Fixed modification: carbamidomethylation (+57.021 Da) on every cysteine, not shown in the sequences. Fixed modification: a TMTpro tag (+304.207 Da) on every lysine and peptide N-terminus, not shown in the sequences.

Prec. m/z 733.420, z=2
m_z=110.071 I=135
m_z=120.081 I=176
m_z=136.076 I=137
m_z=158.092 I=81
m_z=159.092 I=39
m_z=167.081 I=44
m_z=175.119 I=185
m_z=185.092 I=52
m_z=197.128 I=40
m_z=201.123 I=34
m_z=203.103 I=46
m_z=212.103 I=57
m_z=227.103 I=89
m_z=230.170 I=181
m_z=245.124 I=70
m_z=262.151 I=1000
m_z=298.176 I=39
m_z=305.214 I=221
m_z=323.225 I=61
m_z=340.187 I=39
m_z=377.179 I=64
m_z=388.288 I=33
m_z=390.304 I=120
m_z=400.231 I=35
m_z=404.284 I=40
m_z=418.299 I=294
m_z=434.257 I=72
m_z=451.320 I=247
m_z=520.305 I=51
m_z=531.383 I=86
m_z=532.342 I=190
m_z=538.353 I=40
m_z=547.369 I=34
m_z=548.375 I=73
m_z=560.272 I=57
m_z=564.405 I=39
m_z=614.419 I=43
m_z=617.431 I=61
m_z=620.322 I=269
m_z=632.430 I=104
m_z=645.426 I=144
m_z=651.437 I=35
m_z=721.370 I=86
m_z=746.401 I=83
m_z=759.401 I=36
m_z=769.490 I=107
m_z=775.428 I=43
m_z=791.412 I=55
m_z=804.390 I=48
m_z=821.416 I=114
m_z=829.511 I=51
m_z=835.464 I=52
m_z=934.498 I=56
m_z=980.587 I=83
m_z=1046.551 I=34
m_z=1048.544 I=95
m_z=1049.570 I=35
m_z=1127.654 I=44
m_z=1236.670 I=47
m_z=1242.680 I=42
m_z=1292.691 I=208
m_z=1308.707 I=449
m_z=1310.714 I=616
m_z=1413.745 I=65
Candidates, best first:
1. LNLPSLFDSR: high, 99%
PTMs: only the fixed ones
Formula: C60[13C]7H109N15[15N]2O19
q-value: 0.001
Protein match: Collagen alpha-1(IX) chain (Col9a1, Q05722)
Organism: Mus musculus
Neutral mass: 1464.825 Da
Peptide ends: one end was not made by the enzyme
Peak assignments: 175.119 is y1, 262.151 is y2, 377.179 is y3, 821.416 is y7, 934.498 is y8, 1048.544 is y9, 418.299 is b1, 532.342 is b2, 645.426 is b3, 829.511 is b5, 158.092 is y1-17, 245.124 is y2-17, 804.390 is y7-17, 390.304 is a1, 617.431 is a3, 298.176 is internal LPS, 560.272 is internal PSLFD, 120.081 is imm. F, 305.214 is tag ion

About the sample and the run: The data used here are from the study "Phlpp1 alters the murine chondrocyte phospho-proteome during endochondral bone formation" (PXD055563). In terms of species, the sample is from Mus musculus. Experimental condition: material: chondrocytes; extract: total protein (unenriched); fraction: 07. Enzyme used for proteolysis: trypsin. The experiment used Orbitrap Fusion Lumos as its mass spectrometer.